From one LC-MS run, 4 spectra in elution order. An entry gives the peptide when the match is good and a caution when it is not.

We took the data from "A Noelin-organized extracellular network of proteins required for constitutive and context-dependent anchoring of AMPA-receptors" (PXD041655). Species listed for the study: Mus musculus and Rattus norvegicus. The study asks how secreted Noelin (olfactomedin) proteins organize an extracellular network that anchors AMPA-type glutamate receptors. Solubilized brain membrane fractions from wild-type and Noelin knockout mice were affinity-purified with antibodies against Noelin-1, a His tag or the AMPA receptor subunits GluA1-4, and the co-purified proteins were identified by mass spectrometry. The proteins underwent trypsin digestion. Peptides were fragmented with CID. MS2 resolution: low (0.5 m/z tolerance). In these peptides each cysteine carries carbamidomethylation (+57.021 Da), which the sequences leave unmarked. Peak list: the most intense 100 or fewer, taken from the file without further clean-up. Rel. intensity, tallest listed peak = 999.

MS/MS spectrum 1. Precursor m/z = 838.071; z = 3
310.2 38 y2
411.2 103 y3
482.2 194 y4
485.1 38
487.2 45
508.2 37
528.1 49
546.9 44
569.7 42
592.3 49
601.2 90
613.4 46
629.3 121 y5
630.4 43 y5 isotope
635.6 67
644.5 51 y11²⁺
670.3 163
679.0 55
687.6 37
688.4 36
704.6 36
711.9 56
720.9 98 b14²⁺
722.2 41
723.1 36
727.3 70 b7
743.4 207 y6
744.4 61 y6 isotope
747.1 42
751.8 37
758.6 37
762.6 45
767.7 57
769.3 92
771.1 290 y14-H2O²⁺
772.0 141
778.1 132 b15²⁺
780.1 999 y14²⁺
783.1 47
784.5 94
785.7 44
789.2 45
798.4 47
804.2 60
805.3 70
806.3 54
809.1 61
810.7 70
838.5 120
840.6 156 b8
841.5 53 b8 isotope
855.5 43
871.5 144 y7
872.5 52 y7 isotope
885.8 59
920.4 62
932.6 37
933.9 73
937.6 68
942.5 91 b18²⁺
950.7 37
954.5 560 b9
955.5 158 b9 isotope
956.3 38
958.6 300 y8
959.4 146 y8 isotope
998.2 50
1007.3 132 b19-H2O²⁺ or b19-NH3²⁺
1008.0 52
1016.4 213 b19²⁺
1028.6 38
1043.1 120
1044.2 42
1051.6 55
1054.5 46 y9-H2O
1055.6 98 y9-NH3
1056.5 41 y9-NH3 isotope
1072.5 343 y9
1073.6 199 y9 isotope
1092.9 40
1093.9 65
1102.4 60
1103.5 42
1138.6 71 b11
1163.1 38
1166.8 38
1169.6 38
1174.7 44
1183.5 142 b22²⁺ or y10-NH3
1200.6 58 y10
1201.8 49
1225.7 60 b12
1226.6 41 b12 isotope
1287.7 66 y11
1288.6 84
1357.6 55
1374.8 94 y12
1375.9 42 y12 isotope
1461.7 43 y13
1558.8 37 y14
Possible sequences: {"VAKN[Deamidated]AQNINPSSSQNSQNFATYK": "55%", "VAKNAQN[Deamidated]INPSSSQNSQNFATYK": "25%", "VAKNAQ[Deamidated]NINPSSSQNSQNFATYK": "15%"}
These differ only in where the modification sits.

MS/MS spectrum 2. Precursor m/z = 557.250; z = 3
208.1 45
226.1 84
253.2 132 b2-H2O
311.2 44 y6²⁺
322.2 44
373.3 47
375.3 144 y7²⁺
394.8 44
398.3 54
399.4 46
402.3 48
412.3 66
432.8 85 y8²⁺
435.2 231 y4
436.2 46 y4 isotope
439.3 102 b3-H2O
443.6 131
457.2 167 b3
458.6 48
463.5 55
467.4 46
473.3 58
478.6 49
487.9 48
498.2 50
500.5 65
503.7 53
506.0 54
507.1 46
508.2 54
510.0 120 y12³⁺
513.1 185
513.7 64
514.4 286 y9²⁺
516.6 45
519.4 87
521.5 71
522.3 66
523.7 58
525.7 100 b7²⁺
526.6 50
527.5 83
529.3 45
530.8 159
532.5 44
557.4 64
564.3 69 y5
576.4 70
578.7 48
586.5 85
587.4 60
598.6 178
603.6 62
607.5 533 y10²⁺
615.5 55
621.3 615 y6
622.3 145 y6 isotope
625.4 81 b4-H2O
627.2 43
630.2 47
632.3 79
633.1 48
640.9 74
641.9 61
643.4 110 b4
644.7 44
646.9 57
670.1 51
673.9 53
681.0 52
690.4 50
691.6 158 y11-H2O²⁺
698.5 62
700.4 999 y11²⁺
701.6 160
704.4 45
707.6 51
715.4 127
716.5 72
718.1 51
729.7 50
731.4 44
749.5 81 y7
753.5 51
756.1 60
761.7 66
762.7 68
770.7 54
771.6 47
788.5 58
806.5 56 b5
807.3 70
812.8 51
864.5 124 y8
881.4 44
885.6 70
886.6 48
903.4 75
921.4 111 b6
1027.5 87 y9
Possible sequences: {"[Formyl]-NKWWYDKGECGAK": "45%", "NK[Formyl]WWYDKGECGAK": "40%"}
These differ only in where the modification sits.

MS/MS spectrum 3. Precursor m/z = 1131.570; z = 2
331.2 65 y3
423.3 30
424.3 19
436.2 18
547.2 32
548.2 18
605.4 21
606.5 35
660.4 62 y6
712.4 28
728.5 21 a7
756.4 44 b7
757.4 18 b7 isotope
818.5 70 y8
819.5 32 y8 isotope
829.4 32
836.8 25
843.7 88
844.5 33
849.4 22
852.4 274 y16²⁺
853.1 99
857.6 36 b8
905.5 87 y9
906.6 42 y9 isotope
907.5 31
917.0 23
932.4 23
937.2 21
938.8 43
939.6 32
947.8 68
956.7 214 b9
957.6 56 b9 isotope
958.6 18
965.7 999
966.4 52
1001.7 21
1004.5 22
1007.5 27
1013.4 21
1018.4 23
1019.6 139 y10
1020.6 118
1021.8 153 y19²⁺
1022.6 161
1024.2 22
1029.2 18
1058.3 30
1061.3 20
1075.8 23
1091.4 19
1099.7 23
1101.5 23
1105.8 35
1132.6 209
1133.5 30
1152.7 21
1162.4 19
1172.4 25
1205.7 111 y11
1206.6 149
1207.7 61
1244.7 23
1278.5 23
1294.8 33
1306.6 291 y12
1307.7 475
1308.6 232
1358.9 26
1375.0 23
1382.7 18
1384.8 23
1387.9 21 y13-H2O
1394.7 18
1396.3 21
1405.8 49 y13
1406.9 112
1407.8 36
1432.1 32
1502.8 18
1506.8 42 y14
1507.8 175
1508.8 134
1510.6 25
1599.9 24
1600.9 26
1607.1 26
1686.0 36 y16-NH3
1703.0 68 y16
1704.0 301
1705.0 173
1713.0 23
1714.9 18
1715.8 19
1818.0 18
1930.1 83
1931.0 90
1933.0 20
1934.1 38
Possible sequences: {"GYLPEPVTVTWNSGTLTN[Deamidated]GVR": "90%"}

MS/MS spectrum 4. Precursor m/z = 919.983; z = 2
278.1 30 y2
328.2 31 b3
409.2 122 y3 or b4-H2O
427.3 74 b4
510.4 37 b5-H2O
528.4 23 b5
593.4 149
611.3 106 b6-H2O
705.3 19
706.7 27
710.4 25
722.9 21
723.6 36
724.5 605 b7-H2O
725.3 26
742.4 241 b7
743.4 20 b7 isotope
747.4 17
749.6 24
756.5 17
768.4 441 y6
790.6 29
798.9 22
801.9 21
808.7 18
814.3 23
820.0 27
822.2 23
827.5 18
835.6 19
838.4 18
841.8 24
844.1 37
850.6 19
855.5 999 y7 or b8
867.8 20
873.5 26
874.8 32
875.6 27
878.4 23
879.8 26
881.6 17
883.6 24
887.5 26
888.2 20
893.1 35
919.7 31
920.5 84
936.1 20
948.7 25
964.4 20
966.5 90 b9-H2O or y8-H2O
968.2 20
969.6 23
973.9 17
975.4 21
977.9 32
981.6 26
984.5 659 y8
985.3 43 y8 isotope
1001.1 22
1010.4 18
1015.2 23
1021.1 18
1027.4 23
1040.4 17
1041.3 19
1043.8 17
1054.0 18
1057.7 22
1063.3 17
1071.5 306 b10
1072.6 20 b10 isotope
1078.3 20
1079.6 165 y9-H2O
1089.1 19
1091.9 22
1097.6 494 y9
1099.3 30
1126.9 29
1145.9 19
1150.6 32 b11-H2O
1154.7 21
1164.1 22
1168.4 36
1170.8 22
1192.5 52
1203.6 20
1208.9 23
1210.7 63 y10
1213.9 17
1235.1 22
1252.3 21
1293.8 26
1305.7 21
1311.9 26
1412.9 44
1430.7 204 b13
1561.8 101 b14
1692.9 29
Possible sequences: {"[Formyl]-TVVVTTILESPYVMMK": "85%"}